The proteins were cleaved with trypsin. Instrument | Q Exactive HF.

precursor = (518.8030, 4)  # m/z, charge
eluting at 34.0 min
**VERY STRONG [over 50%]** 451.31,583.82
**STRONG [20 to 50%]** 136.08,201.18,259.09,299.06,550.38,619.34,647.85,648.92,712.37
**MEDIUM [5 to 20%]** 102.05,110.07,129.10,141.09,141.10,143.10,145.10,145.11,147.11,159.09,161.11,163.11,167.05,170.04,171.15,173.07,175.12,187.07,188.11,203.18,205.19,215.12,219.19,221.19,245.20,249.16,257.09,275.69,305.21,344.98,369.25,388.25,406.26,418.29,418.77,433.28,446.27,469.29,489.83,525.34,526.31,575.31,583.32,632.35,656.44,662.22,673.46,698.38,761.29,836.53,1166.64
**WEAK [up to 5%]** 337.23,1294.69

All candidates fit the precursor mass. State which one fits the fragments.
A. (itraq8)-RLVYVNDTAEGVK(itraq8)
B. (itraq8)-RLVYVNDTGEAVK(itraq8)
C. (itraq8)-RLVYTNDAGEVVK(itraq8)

C. Totals of matched b and y ions: 7 for A, 7 for B and 15 for C.

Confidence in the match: almost certain
Interpreted peaks:
imm. E	102.05
imm. Y	136.08
int DA	187.07
y2^2	275.69
intact tag	305.21
b3^2	337.23
b4^2	418.77
y1	451.31
b5^2	469.29
b6^2	526.31
y2	550.38
b7-NH3^2	575.31
b7^2	583.82
b8^2	619.34
b9^2	647.85
b3-NH3	656.44
b3	673.46
b10^2	712.37
b4	836.53
b7	1166.64
b9	1294.69